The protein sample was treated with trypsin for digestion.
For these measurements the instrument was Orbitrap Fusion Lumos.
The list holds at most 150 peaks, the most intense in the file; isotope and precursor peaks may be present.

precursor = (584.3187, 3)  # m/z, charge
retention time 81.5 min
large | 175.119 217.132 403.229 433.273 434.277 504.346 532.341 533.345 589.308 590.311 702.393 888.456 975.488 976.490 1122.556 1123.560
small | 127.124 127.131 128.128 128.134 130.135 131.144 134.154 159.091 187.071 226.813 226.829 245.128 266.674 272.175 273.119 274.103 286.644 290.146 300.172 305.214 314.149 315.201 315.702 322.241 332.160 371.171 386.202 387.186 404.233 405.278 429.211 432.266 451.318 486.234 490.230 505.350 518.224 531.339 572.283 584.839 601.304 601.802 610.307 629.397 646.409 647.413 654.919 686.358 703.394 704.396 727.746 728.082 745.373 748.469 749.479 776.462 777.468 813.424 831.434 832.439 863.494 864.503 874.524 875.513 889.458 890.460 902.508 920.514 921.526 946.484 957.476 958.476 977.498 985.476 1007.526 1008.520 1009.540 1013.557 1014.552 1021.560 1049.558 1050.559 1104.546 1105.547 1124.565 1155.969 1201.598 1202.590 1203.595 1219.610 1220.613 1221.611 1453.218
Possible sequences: {"[+304.2071]-QVPFSGEIWIDR": 0.99}
Molecular formula: C75[13C]7H124N18[15N]2O22
Calculated mass: 1749.9375 Da
Precursor error: -1.8 ppm
Backbone bonds with an ion: 11 of 11
Precursor neutral mass: 1749.934 Da
Ions assigned: 175.119 is y1 +R, 290.146 is y2 +D, 403.229 is y3 +I, 589.308 is y4 +W, 702.393 is y5 +I, 831.434 is y6 +E, 888.456 is y7 +G, 975.488 is y8 +S, 1122.556 is y9 +F, 1219.610 is y10 +P, 610.307 is y10 2+, 433.273 is b1 +[+304.2071]-Q, 532.341 is b2 +V, 629.397 is b3 +P, 776.462 is b4 +F, 863.494 is b5 +S, 920.514 is b6 +G, 1049.558 is b7 +E, 273.119 is y2-NH3, 386.202 is y3-NH3, 572.283 is y4-NH3, 286.644 is y4-NH3 2+, 813.424 is y6-H2O, 957.476 is y8-H2O, 1104.546 is y9-H2O, 1201.598 is y10-H2O, 601.304 is y10-H2O 2+, 902.508 is b6-H2O, 405.278 is a1, 504.346 is a2, 748.469 is a4, 1021.560 is a7, 187.071 is int(GE), 217.132 is int(PF-CO), 245.128 is int(PF), 272.175 is int(IW-CO), 274.103 is int(SGE), 300.172 is int(IW), 314.149 is int(PFS-H2O), 332.160 is int(PFS), 387.186 is int(SGEI), 429.211 is int(EIW), 486.234 is int(GEIW), 518.224 is int(PFSGE), 159.091 is immonium W, 305.214 is whole tag, 127.124 is tag reporter, 127.131 is tag reporter, 128.128 is tag reporter, 128.134 is tag reporter, 130.135 is tag reporter, 131.144 is tag reporter, 134.154 is tag reporter, 404.233 is y3 13C, 434.277 is b1 13C, 505.350 is a2 13C, 533.345 is b2 13C, 590.311 is y4 13C, 601.802 is y10-H2O 2+ 13C, 703.394 is y5 13C, 704.396 is y5 13C2, 749.479 is a4 13C, 777.468 is b4 13C, 832.439 is y6 13C, 864.503 is b5 13C, 889.458 is y7 13C, 890.460 is y7 13C2, 958.476 is y8-H2O 13C, 976.490 is y8 13C, 977.498 is y8 13C2, 1050.559 is b7 13C, 1105.547 is y9-H2O 13C, 1123.560 is y9 13C, 1124.565 is y9 13C2, 1220.613 is y10 13C, 1221.611 is y10 13C2